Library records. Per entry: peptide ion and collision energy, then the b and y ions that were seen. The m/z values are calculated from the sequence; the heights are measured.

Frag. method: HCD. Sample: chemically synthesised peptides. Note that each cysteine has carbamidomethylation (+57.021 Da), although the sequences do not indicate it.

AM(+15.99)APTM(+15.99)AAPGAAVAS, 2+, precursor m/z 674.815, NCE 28
106.05|4.0 [y1] 177.09|23.0 [y2] 219.08|14.0 [b2] 276.16|6.0 [y3] 290.12|15.0 [b3] 347.19|3.0 [y4]
488.22|13.0 [b5] 572.30|52.0 [y7] 635.25|8.0 [b6] 643.34|5.0 [y8] 706.29|18.0 [b7] 777.33|100.0 [b8]
931.40|11.0 [b10] 1002.44|26.0 [b11] 1059.51|2.0 [y12] 1073.48|93.0 [b12] 1172.54|9.0 [b13]

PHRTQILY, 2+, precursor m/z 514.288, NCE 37
182.08|31.0 [y1] 235.12|14.0 [b2] 246.64|1.0 [b4(2+)] 295.17|12.0 [y2] 310.67|100.0 [b5(2+)] 367.21|28.0 [b6(2+)]
391.22|8.0 [b3] 423.75|3.0 [b7(2+)] 492.27|7.0 [b4] 620.33|86.0 [b5] 637.36|4.0 [y5] 733.41|39.0 [b6]
793.46|13.0 [y6] 846.49|7.0 [b7] 930.52|15.0 [y7]

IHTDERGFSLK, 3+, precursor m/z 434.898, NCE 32
147.11|58.0 [y1] 176.60|2.0 [b3(2+)] 251.15|67.0 [b2] 260.20|8.0 [y2] 347.23|19.0 [y3] 352.20|4.0 [b3]
354.21|6.0 [y6(2+)] 405.20|33.0 [b7(2+)] 418.73|100.0 [y7(2+)] 467.22|11.0 [b4] 476.25|11.0 [y8(2+)] 478.73|3.0 [b8(2+)]
494.30|6.0 [y4] 522.25|26.0 [b9(2+)] 526.77|50.0 [y9(2+)] 551.32|12.0 [y5] 578.79|2.0 [b10(2+)] 595.30|30.0 [y10(2+)]
707.42|42.0 [y6] 809.39|36.0 [b7] 836.46|6.0 [y7] 951.49|7.0 [y8] 1043.49|3.0 [b9] 1052.54|8.0 [y9]

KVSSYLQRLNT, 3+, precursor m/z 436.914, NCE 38
120.07|54.2 [y1] 228.17|13.2 [b2] 234.11|6.0 [y2] 315.20|12.0 [b3] 402.23|31.3 [b4] 481.77|8.4 [b8(2+)]
503.29|34.9 [y4] 538.32|12.0 [b9(2+)] 565.30|42.2 [b5] 595.34|2.4 [b10(2+)] 631.35|100.0 [y5] 678.38|3.6 [b6]
744.44|20.5 [y6] 806.44|3.6 [b7]